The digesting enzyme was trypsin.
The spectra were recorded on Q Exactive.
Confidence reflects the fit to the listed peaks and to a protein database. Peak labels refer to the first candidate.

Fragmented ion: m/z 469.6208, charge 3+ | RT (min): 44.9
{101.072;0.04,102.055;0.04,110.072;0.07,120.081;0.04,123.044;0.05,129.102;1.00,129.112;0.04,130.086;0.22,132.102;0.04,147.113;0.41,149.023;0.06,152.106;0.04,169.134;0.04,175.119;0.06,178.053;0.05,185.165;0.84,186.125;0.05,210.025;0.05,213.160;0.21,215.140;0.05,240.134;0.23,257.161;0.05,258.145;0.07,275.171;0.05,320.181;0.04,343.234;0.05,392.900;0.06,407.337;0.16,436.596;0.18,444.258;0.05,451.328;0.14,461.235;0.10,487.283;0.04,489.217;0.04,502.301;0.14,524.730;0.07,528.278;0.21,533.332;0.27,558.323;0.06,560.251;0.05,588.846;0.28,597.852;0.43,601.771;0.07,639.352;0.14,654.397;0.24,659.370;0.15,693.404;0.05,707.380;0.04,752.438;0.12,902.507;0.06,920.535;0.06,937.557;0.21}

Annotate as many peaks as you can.
129.102 is y1-H2O, 185.165 is a2, 597.852 is y10^2, 147.113 is y1, 588.846 is y10-H2O^2, 533.332 is y9^2, 654.397 is y11^2, 130.086 is y1-NH3, 937.557 is y8, 213.160 is b2, 436.596 is y11^3, 502.301 is y4, 639.352 is y5, 752.438 is y6, 258.145 is y2-NH3, 110.072 is imm H, 558.323 is b10-NH3^2, 920.535 is y8-NH3, 257.161 is y2-H2O, 275.171 is y2, 186.125 is int. KG, 102.055 is imm E, 101.072 is imm Q, 320.181 is y5^2

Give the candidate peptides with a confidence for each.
{"VIEKGKLHNLQK": "99%"}